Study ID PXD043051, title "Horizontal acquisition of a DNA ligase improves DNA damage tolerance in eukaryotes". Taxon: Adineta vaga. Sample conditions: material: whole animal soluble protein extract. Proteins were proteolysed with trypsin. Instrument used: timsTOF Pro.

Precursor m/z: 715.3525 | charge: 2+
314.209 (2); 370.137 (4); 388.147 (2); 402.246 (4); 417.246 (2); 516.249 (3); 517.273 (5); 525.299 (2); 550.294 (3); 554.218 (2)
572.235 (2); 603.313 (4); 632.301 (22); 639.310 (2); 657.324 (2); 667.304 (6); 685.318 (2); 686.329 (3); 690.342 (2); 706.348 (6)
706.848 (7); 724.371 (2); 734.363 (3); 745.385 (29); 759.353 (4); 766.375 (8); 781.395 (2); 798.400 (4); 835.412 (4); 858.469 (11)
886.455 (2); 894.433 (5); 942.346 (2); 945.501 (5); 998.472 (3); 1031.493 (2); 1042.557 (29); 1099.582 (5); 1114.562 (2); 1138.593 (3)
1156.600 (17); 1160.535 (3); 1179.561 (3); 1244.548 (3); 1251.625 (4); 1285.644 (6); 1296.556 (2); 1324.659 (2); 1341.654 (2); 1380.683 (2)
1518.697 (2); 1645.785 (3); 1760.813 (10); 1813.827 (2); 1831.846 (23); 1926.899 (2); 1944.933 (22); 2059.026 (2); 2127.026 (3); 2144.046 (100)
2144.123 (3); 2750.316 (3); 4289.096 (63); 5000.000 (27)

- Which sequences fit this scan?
  - SGEGGPSLLDDVQR, confident, 99%

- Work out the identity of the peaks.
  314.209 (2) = int SLL; 370.137 (4) = b5-H2O; 388.147 (2) = b5; 402.246 (4) = y3; 417.246 (2) = n/a; 516.249 (3) = n/a; 517.273 (5) = y4; 525.299 (2) = n/a; 550.294 (3) = y10++; 554.218 (2) = b7-H2O
572.235 (2) = b7; 603.313 (4) = n/a; 632.301 (22) = y5; 639.310 (2) = n/a; 657.324 (2) = a8; 667.304 (6) = b8-H2O; 685.318 (2) = b8; 686.329 (3) = n/a; 690.342 (2) = n/a; 706.348 (6) = precursor-H2O++
706.848 (7) = precursor-H2O++ isotope; 724.371 (2) = n/a; 734.363 (3) = n/a; 745.385 (29) = y6; 759.353 (4) = n/a; 766.375 (8) = n/a; 781.395 (2) = n/a; 798.400 (4) = b9; 835.412 (4) = n/a; 858.469 (11) = y7
886.455 (2) = n/a; 894.433 (5) = n/a; 942.346 (2) = n/a; 945.501 (5) = y8; 998.472 (3) = n/a; 1031.493 (2) = n/a; 1042.557 (29) = y9; 1099.582 (5) = y10; 1114.562 (2) = n/a; 1138.593 (3) = y11-H2O
1156.600 (17) = y11; 1160.535 (3) = n/a; 1179.561 (3) = n/a; 1244.548 (3) = n/a; 1251.625 (4) = n/a; 1285.644 (6) = y12; 1296.556 (2) = n/a; 1324.659 (2) = y13-H2O; 1341.654 (2) = n/a; 1380.683 (2) = n/a
1518.697 (2) = n/a; 1645.785 (3) = n/a; 1760.813 (10) = n/a; 1813.827 (2) = n/a; 1831.846 (23) = n/a; 1926.899 (2) = n/a; 1944.933 (22) = n/a; 2059.026 (2) = n/a; 2127.026 (3) = n/a; 2144.046 (100) = n/a
2144.123 (3) = n/a; 2750.316 (3) = n/a; 4289.096 (63) = n/a; 5000.000 (27) = n/a
Likely co-fragmented peptide: IADMYTTLNAC[Carbamidomethyl]R, 2+, precursor 714.84. Ions: y6 734.363, y7 835.412, y8 998.472, y10 1244.548